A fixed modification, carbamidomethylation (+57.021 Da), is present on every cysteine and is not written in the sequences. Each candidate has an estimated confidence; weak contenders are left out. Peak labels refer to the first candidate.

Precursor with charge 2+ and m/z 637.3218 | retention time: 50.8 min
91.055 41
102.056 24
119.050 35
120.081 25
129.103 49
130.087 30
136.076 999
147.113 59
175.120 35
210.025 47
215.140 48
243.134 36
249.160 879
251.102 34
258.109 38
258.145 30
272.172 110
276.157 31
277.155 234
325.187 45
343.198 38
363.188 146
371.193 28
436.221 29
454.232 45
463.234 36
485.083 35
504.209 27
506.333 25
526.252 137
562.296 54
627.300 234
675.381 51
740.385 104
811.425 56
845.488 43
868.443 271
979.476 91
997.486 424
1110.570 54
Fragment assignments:
- y1 +K, 147.113
- y2 +E, 276.157
- y3 +S, 363.188
- y4 +Y, 526.252
- y5 +T, 627.300
- y6 +I, 740.385
- y7 +A, 811.425
- y8 +G, 868.443
- y9 +E, 997.486
- y10 +L, 1110.570
- b2 +YL, 277.155
- y1-H2O, 129.103
- y1-NH3, 130.087
- y2-H2O, 258.145
- y9-H2O, 979.476
- a2, 249.160
- int IT, 215.140
- int LE, 243.134
- int YS, 251.102
- int EGA, 258.109
- int GAIT, 343.198
- int LEGA, 371.193
- imm(E), 102.056
- imm(Y), 136.076
Top candidate: YLEGAITYSEK
Chance of being right: 99%
Next best: none found
Calculated monoisotopic mass: 1272.6238 Da | Error: +4.1 ppm | Intensity explained: 86% | Bond coverage: 10 of 10 | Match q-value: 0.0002 | Source protein: DUF4468 domain-containing protein (PBR_0165, D8DYB2) | Species: Segatella baroniae | Observed mass: 1272.629 Da | Order not shown by the fragments: none

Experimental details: Sample species: Segatella baroniae B14. Sample conditions: strain: B14; material: cells; medium: M2-B. The digestion used trypsin. Which instrument and fragmentation? Q Exactive HF and HCD.